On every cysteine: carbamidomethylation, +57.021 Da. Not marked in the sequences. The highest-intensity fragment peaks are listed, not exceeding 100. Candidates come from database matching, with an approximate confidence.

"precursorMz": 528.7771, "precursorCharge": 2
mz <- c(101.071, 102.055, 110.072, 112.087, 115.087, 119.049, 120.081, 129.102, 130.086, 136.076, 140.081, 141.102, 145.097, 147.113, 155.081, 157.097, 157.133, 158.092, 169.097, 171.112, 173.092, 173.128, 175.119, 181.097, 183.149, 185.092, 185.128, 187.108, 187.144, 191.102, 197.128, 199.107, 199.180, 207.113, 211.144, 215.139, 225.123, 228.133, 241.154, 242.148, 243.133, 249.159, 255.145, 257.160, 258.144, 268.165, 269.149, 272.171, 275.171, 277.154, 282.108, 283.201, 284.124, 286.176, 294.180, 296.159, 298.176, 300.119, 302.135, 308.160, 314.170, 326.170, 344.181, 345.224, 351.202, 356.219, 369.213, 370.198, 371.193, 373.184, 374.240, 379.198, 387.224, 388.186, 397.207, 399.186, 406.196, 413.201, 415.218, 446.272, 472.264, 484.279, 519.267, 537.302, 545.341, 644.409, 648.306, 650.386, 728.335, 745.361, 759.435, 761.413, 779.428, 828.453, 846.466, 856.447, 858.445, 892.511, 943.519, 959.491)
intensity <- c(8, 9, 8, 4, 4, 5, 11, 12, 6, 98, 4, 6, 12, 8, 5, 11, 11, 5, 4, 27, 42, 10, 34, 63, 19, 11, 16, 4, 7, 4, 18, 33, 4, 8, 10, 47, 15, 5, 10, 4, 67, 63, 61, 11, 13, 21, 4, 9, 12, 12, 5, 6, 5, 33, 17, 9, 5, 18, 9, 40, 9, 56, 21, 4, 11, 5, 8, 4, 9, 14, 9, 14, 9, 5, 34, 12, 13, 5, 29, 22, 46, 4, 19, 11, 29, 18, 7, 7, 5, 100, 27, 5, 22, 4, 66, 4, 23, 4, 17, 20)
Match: PTLPEGWTR
How sure: 99%
PTMs: none | Elemental formula: C48H73N13O14 | Mass error: -0.3 ppm | Matched intensity: 24% | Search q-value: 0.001 | Measured neutral mass: 1055.540 Da | Peptide ends: one end was not made by the enzyme
Assigned peaks:
745.361: y6+
181.097: b2-H2O+
175.119: y1+
397.207: internal LPEG
199.107: b2+
171.112: a2+
858.445: y7+
959.491: y8+
519.267: y4+
294.180: b3-H2O+
373.184: y6++
102.055: E immonium
648.306: y5+
284.124: internal PEG
158.092: y1-NH3+
728.335: y6-NH3+
112.087: R-NH3 immonium

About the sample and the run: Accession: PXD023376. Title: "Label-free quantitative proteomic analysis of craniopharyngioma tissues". The analysed material came from Homo sapiens. Recorded for this sample: material: tumor tissue; clinical group: adamantinomatous craniopharyngioma. The digestion used trypsin. Peptides were fragmented with HCD and the spectra were recorded on Q Exactive Plus.